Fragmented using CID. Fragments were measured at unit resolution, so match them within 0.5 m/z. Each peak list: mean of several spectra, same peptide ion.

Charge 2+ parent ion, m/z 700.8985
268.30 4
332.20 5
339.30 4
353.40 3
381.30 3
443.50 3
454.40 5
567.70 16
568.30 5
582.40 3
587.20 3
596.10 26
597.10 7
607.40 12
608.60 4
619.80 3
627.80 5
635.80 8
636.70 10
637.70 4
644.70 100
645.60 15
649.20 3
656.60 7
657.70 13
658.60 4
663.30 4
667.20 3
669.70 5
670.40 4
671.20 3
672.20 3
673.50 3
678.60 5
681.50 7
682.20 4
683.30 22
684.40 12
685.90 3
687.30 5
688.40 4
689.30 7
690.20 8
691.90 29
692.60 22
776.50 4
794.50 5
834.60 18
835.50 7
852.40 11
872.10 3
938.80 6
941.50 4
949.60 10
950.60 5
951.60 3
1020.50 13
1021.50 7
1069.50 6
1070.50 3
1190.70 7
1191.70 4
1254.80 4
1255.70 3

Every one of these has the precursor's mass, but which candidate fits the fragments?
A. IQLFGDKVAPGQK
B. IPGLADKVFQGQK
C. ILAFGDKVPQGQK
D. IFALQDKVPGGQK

Answer: B

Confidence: 0.99
Identified fragments: y3 = 332.20 | y5 = 607.40 | y7 = 834.60 | y8 = 949.60 | y9 = 1020.50 | y10²⁺ = 567.70 | y11 = 1190.70 | y11²⁺ = 596.10 | y12²⁺ = 644.70 | b3 = 268.30 | b4 = 381.30 | b8 = 794.50 | b12 = 1254.80 | b8-H2O = 776.50 | a4 = 353.40 | p-H2O²⁺ = 691.90 | y5 M+1 = 608.60 | y7 M+1 = 835.50 | y8 M+1 = 950.60 | y9 M+1 = 1021.50 | y11 M+1 = 1191.70 | b12 M+1 = 1255.70